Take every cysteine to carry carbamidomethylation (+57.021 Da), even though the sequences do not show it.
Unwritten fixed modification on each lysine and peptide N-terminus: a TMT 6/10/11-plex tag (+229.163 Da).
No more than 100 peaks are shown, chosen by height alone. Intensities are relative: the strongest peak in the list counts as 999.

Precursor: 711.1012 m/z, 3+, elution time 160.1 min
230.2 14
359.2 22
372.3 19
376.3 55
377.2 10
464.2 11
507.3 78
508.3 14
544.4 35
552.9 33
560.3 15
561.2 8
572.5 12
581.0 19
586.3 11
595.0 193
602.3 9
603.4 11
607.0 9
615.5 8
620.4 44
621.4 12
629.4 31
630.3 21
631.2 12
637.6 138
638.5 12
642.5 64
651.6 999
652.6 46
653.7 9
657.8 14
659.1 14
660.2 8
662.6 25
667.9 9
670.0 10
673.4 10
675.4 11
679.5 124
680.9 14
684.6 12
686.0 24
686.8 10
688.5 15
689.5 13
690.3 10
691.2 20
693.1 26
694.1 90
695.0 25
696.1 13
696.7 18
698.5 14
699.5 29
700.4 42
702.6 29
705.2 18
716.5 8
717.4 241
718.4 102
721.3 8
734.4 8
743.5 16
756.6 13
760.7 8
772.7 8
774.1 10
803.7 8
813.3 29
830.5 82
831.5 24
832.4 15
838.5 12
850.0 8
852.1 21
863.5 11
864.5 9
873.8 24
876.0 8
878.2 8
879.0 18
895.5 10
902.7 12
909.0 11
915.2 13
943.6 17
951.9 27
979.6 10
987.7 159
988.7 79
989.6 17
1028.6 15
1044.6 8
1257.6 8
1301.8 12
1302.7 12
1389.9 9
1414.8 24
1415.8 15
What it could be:
- GVKPSCTIIPLMK (0.99)
PTMs: only the fixed ones; Calculated monoisotopic mass: 2130.2877 Da; Cleavages seen: 8 of 12; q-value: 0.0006; From protein: Fatty acid synthase (Fasn, P12785); Location: 774-786; Taxon: Rattus norvegicus; Observed mass: 2130.282 Da; Order not fixed by the main ion series: G1-V2, K3-C6
Explained peaks:
- 376.3: y1
- 377.2: y1 iso1
- 507.3: y2
- 508.3: y2 iso1
- 544.4: b6(2+)
- 595.0: b7(2+)
- 620.4: y3
- 621.4: y3 iso1
- 637.6: y9-18(2+)
- 642.5: b8-18(2+)
- 651.6: b8(2+)
- 686.0: y10-18(2+)
- 700.4: y4-17
- 717.4: y4
- 718.4: y4 iso1
- 830.5: y5
- 831.5: y5 iso1
- 873.8: y11(2+)
- 1414.8: b9
- 1415.8: b9 iso1

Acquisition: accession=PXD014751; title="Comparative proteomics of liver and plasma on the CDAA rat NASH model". Source organism: Rattus norvegicus. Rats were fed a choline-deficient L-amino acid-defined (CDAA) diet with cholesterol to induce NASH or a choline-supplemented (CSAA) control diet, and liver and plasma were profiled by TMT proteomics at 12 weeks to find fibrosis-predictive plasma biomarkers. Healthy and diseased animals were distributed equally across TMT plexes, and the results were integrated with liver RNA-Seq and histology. Recorded for this sample: strain: Han Wistar (RjHan:WI); time: 12 weeks on diet; diet: CDAA and CSAA animals mixed in one TMT plex. The proteins had been digested by trypsin. The instrument in this experiment was Orbitrap Fusion Lumos; ions were fragmented by CID. Fragment masses are of low resolution, good to about 0.5 m/z.